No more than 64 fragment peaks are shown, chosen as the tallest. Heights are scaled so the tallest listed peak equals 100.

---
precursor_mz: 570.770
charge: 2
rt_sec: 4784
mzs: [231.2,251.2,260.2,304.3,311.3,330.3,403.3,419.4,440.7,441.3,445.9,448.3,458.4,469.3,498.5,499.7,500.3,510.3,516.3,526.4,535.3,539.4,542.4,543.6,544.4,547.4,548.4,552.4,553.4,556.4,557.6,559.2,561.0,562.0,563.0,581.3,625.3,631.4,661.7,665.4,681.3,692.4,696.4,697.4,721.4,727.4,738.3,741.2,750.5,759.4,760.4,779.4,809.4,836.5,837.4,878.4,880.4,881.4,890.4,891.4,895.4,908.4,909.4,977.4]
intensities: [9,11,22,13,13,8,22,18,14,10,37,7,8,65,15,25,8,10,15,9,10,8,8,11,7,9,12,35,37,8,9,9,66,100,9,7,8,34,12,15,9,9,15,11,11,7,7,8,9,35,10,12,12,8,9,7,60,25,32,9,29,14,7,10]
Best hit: YSMQDIVER, 99%
Modifications: none; Chemical formula: C48H77N13O17S; Calculated monoisotopic mass: 1139.5281 Da; Explained intensity: 34%; Cleavages seen: 7 of 8; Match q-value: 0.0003; Precursor neutral mass: 1139.525 Da; Residues whose order the peaks leave open: E8-R9
Fragment assignments: {"b2": 251.2, "y2": 304.3, "y3": 403.3, "y7^2+": 445.9, "b4": 510.3, "y4": 516.3, "precursor-H2O^2+": 562.0, "b5": 625.3, "y5": 631.4, "b6-NH3": 721.4, "b6": 738.3, "y6": 759.4, "y6 isotope": 760.4, "a7": 809.4, "b7": 837.4, "y7": 890.4, "y7 isotope": 891.4, "y8": 977.4}

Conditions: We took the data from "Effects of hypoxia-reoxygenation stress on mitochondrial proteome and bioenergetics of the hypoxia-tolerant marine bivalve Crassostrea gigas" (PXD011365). Taxonomy: Magallana gigas. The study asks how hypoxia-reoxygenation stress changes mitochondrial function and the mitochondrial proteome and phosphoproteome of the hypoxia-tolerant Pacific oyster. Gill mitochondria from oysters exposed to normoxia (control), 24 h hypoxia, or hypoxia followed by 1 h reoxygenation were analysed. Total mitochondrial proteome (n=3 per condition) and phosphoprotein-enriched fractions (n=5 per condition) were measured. Conditions of this sample: material: gill mitochondria; extract: phosphoprotein-enriched mitochondrial proteins. Enzymatic digestion was performed using trypsin. Fragmentation mode: CID. Fragments were measured at unit resolution, so match them within 0.5 m/z.